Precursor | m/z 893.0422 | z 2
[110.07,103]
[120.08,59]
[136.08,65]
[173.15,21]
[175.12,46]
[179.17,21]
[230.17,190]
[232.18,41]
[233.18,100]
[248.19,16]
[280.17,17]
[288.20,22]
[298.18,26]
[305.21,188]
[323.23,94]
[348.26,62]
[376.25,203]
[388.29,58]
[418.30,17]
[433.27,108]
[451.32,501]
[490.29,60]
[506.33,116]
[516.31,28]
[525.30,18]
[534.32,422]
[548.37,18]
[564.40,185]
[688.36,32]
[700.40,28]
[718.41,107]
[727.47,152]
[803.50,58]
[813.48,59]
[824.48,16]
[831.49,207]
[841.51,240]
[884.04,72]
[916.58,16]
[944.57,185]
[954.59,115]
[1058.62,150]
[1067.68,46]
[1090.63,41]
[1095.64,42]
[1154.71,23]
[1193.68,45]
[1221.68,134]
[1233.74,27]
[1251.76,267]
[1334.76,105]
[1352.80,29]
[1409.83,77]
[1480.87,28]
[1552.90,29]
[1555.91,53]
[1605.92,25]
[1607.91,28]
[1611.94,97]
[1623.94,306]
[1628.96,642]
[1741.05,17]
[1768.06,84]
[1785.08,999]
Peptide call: [TMTpro]-AGTPSLINYLK[TMTpro]
Conf.: near certain
Calculated mass: 1784.0693 Da
Protein: Obscurin-like (LOC103049927, A0A9F5IZZ2)
Species: Python bivittatus
Observed mass: 1784.070 Da
Fragment assignments: 451.32 [y1] | 564.40 [y2] | 727.47 [y3] | 841.51 [y4] | 954.59 [y5] | 1067.68 [y6] | 1154.71 [y7] | 1251.76 [y8] | 1352.80 [y9] | 1409.83 [y10] | 376.25 [b1] | 433.27 [b2] | 534.32 [b3] | 718.41 [b5] | 831.49 [b6] | 944.57 [b7] | 1058.62 [b8] | 1221.68 [b9] | 1334.76 [b10] | 824.48 [y4-NH3] | 516.31 [b3-H2O] | 700.40 [b5-H2O] | 813.48 [b6-H2O] | 348.26 [a1] | 506.33 [a3] | 803.50 [a6] | 916.58 [a7] | 1193.68 [a9] | 884.04 [p-H2O^2+] | 1785.08 [p] | 280.17 [internal PSL-H2O] | 298.18 [internal PSL] | 525.30 [internal PSLIN] | 688.36 [internal PSLINY] | 136.08 [imm. Y] | 305.21 [whole tag]

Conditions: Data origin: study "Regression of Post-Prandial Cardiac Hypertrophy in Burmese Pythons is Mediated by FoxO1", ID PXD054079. The analysed material came from Python bivittatus. Recorded for this sample: material: heart ventricle tissue; mixed: pooled feeding timepoints (TMT multiplex). The proteins were cleaved with trypsin. Source instrument: Q Exactive HF-X. Charge deconvolution was applied to those fragments whose charge was readable.